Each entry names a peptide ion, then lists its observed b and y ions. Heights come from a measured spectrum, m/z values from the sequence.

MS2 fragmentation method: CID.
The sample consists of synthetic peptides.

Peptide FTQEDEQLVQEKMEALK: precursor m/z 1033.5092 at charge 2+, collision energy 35
331.234 11 y3
377.182 3 b3
460.277 14 y4
506.225 8 b4
538.294 1 y9^2
591.317 36 y5
621.251 16 b5
658.866 4 y11^2
719.412 36 y6
723.387 12 y12^2
738.354 1 b12^2
750.294 13 b6
780.901 17 y13^2
803.875 2 b13^2
845.422 24 y14^2
848.455 45 y7
868.396 10 b14^2
878.353 17 b7
903.914 10 b15^2
909.451 33 y15^2
959.975 58 y16^2
960.456 36 b16^2
976.513 100 y8
991.437 30 b8
1075.582 92 y9
1090.505 34 b9
1188.666 63 y10
1218.564 11 b10
1316.724 45 y11
1347.606 18 b11
1445.767 44 y12
1475.701 3 b12
1560.794 29 y13
1606.742 12 b13
1689.836 13 y14
1735.784 21 b14
1806.821 11 b15
1817.895 1 y15
1919.906 7 b16

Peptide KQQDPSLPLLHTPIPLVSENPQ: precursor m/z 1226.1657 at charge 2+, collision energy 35
358.172 1 y3
385.219 1 b3
487.215 1 y4
500.246 80 b4
574.247 4 y5
597.299 1 b5
629.351 1 b11^2
666.351 1 y12^2
673.315 5 y6
679.875 1 b12^2
684.331 3 b6
728.401 1 b13^2
779.435 4 y14^2
784.943 3 b14^2
786.399 1 y7
797.415 33 b7
833.470 3 b15^2
883.452 44 y8
884.504 17 y16^2
890.012 6 b16^2
894.468 2 b8
939.546 17 b17^2
976.546 9 y18^2
983.062 5 b18^2
996.536 2 y9
1007.552 10 b9
1034.060 2 y19^2
1093.589 25 y10
1098.089 3 y20^2
1120.636 25 b10
1162.118 5 y21^2
1194.636 21 y11
1257.695 35 b11
1331.695 26 y12
1358.743 43 b12
1444.779 9 y13
1455.795 1 b13
1557.864 1 y14
1568.880 60 b14
1654.916 45 y15
1665.932 2 b15
1768.000 4 y16
1779.016 8 b16
1855.032 1 y17
1878.085 13 b17
1952.085 100 y18
1965.117 1 b18

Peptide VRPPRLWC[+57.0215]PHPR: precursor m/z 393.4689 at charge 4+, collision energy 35
128.592 1 b2^2
136.589 3 y2^2
137.082 1 y3^3
169.433 2 y4^3
175.119 23 y1
177.118 1 b3^2
205.119 2 y3^2
225.645 1 b4^2
240.494 4 b6^3
253.645 7 y4^2
256.177 11 b2
272.172 100 y2
284.803 3 y6^3
303.695 11 b5^2
322.497 5 y7^3
333.661 4 y5^2
353.230 4 b3
360.237 7 b6^2
388.215 15 b9^3
406.882 3 y9^3
409.231 9 y3
426.700 4 y6^2
433.901 26 b10^3
439.233 44 y10^3
450.282 6 b4
453.277 9 b7^2
466.252 5 b11^3
483.242 5 y7^2
491.267 4 y11^3
506.283 22 y4
533.292 65 b8^2
561.293 2 y8^2
581.819 6 b9^2
606.383 1 b5
609.819 10 y9^2
650.348 9 b10^2
658.346 5 y10^2
666.314 3 y5
719.468 2 b6
852.393 1 y6
905.547 1 b7

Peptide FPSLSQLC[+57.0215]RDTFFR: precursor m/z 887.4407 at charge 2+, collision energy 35
322.187 3 y2
332.160 3 b3
445.245 2 b4
469.256 6 y3
501.235 2 y7^2
532.277 2 b5
545.279 1 b9^2
557.777 2 y8^2
570.303 87 y4
602.793 2 b10^2
621.806 2 y9^2
653.316 3 b11^2
660.335 3 b6
665.322 4 y10^2
685.330 13 y5
721.864 5 y11^2
726.851 4 b12^2
765.380 25 y12^2
773.419 8 b7
800.385 7 b13^2
933.450 2 b8
1001.462 2 y7
1089.551 7 b9
1114.546 3 y8
1204.578 100 b10
1242.605 1 y9
1305.626 4 b11
1329.637 1 y10
1442.721 1 y11
1452.694 4 b12
1529.753 1 y12
1599.762 12 b13
1626.806 1 y13

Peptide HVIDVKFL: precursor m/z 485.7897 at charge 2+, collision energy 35
233.126 6 b4^2
237.135 63 b2
279.170 63 y2
282.661 1 b5^2
311.184 1 y5^2
346.708 4 b6^2
350.219 8 b3
407.265 7 y3
417.260 2 y7^2
420.242 100 b7^2
465.246 80 b4
506.334 59 y4
564.314 54 b5
621.361 9 y5
692.409 74 b6
734.445 91 y6
833.513 12 y7
839.477 1 b7

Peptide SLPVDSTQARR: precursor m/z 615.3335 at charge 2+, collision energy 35
175.119 3 y1
201.123 2 b2
298.176 2 b3
331.220 1 y2
359.701 100 y6^2
397.245 1 b4
402.257 3 y3
417.215 4 y7^2
512.271 2 b5
515.275 59 y9^2
530.316 2 y4
599.304 1 b6
700.351 1 b7
718.395 18 y6
828.410 1 b8
833.422 2 y7
899.447 1 b9
932.491 1 y8
1029.544 2 y9
1055.548 14 b10

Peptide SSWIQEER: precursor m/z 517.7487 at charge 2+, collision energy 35
175.071 7 b2
175.119 7 y1
281.135 1 y4^2
304.162 7 y2
361.151 22 b3
430.717 100 y6^2
433.204 20 y3
474.233 35 y7^2
474.235 35 b4
561.263 67 y4
602.293 6 b5
674.347 51 y5
731.336 4 b6
860.378 28 b7
860.426 28 y6
947.458 1 y7

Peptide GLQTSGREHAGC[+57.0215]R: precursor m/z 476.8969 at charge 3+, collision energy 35
168.078 1 y2^2
171.113 6 b2
175.119 1 y1
232.108 1 y4^2
299.171 3 b3
300.637 3 y5^2
335.150 1 y2
365.158 1 y6^2
392.171 9 y3
400.219 6 b4
415.212 10 b8^2
443.209 3 y7^2
463.208 15 y4
471.720 20 y8^2
483.741 2 b9^2
487.251 1 b5
515.236 31 y9^2
519.260 7 b10^2
544.273 2 b6
547.771 2 b11^2
565.760 100 y10^2
600.267 2 y5
627.786 2 b12^2
629.789 73 y11^2
700.374 1 b7
729.310 1 y6
829.416 2 b8
966.475 1 b9
1029.464 1 y9
1037.512 1 b10

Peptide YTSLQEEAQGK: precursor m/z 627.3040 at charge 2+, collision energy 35
204.134 9 y2
265.118 27 b2
332.193 8 y3
352.150 3 b3
395.190 5 y7^2
403.230 17 y4
451.733 1 y8^2
465.234 7 b4
495.249 11 y9^2
532.273 19 y5
545.772 8 y10^2
593.293 19 b5
661.315 45 y6
722.336 7 b6
789.374 57 y7
851.378 8 b7
902.458 21 y8
922.415 8 b8
989.490 100 y9
1050.474 18 b9
1090.537 4 y10
1107.495 4 b10

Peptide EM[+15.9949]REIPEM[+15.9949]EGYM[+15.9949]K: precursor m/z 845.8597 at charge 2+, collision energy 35
277.085 2 b2
294.148 9 y2
395.659 1 y6^2
433.186 4 b3
451.208 3 b7^2
457.212 4 y3
460.180 1 y7^2
514.233 33 y4
524.726 2 b8^2
562.229 13 b4
565.249 2 y9^2
629.770 6 y10^2
643.276 11 y5
675.313 89 b5
699.289 24 b11^2
707.821 6 y11^2
772.807 87 b12^2
790.311 10 y6
901.408 13 b7
919.354 1 y7
1016.406 100 y8
1048.444 3 b8
1129.490 3 y9
1177.486 17 b9
1258.533 7 y10
1397.571 9 b11
1544.607 3 b12
1561.670 1 y12